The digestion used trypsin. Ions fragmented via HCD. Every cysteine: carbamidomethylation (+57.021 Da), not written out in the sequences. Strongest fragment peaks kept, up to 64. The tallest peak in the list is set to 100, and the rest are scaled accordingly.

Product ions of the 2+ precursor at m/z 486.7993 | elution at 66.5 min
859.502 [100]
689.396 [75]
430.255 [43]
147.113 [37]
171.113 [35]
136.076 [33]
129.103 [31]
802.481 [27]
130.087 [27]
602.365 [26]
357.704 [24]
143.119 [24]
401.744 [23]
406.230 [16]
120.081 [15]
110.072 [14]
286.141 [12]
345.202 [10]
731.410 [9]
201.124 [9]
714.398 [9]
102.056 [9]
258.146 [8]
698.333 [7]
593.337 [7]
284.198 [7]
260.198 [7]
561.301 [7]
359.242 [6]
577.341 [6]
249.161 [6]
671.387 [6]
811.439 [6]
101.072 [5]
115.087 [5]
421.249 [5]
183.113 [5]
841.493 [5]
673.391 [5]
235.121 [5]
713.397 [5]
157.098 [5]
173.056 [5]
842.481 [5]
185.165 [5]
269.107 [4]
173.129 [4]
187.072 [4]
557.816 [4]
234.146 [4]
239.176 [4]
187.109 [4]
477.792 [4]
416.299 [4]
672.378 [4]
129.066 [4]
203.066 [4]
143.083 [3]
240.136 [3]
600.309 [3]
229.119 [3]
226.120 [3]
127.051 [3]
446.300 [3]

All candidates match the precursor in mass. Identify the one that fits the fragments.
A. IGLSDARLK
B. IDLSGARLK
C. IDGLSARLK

Candidate A.

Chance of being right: 99%
Peak annotations:
ion	m/z
y1-H2O	129.103
y1-NH3	130.087
a2	143.119
y1	147.113
b2	171.113
int(LS-CO)	173.129
int(LS-H2O)	183.113
int(DA)	187.072
int(LS)	201.124
int(SD)	203.066
int(GLS-H2O)	240.136
int(GLS)	258.146
y2	260.198
b3	284.198
y6++	345.202
y7++	401.744
y3	416.299
y8-H2O++	421.249
y8++	430.255
precursor-H2O++	477.792
y5	602.365
y6-H2O	671.387
y6	689.396
b7	713.397
y7	802.481
y8-H2O	841.493
y8-NH3	842.481
y8	859.502